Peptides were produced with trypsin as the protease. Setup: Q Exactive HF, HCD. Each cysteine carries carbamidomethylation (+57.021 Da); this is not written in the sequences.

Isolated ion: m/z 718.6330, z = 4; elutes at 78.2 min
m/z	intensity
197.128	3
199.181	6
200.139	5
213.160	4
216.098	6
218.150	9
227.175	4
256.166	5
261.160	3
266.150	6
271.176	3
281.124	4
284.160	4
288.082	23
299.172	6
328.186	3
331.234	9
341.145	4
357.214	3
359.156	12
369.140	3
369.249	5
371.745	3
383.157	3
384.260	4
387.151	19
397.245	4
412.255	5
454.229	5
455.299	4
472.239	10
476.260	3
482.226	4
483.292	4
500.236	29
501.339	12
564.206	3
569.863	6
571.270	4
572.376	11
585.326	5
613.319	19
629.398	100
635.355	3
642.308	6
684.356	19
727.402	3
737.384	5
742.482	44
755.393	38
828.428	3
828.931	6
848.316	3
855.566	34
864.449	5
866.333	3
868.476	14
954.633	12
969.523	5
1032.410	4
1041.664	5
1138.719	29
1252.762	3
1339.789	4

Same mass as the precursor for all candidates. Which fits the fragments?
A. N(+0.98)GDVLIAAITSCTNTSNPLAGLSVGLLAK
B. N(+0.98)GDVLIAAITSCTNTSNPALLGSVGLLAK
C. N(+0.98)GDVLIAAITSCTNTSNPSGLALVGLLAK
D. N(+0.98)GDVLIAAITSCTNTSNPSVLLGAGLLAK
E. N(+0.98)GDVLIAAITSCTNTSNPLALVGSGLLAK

Answer: D, N(+0.98)GDVLIAAITSCTNTSNPSVLLGAGLLAK. The matched b and y ions number 16 for A, 16 for B, 17 for C, 22 for D and 16 for E.

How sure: high
Annotated peaks:
629.398 y7
742.482 y8
755.393 b8
855.566 y9
1138.719 y12
500.236 b5
288.082 b3
684.356 b7
387.151 b4
613.319 b6
868.476 b9
954.633 y10
501.339 y5
359.156 a4
572.376 y6
472.239 a5
218.150 y2
331.234 y3
199.181 internal LI-CO
569.863 y12²⁺
266.150 internal PSV-H2O
216.098 internal TN
299.172 internal LGAG
969.523 b10
737.384 b8-H2O
200.139 y2-H2O
256.166 internal IAA
1041.664 y11
369.249 internal LIAA
585.326 a6
227.175 internal LI
1339.789 y14
482.226 b5-H2O
213.160 internal VL
284.160 internal PSV
397.245 internal PSVL
328.186 internal DVL
727.402 a8
1252.762 y13
371.745 y8²⁺
369.140 b4-H2O
357.214 internal AAIT